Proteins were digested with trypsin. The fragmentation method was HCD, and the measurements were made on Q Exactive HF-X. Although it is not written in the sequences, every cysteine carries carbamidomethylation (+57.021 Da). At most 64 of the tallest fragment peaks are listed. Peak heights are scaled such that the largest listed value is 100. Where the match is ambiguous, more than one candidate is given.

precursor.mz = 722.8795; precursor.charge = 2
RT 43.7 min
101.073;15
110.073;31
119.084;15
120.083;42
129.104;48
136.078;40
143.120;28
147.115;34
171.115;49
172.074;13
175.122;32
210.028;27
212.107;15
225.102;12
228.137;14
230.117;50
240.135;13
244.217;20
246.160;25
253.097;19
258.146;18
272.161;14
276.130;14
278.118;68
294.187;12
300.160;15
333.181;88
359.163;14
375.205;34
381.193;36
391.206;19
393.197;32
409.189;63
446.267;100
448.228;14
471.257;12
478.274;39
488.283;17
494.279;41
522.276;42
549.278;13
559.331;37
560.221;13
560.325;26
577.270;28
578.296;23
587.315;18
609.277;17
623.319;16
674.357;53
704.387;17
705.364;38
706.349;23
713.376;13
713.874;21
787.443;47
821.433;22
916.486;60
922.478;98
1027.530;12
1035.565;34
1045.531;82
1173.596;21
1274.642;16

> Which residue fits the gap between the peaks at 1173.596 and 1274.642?
With a residue mass of 101.048, threonine (T) matches the gap of 101.046.

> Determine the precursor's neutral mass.
By the relation M = (m/z − 1.00728) × 2, M is 1443.744 Da.

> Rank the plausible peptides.
VATQEELDAIEAR 99%

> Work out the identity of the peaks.
175.122  y1
246.160  y2
375.205  y3
559.331  y5
674.357  y6
787.443  y7
916.486  y8
1045.531  y9
1173.596  y10
1274.642  y11
171.115  b2
272.161  b3
1027.530  y9-H2O
578.296  y10-H2O 2+
143.120  a2
713.874  p-H2O 2+
300.160  internal LDA
359.163  internal TQE
101.073  immonium Q

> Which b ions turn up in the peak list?
b2 and b3.

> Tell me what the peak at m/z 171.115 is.
The ion b2 gives the peak at m/z 171.115; it corresponds to the first 2 residues (VA), charge 1+.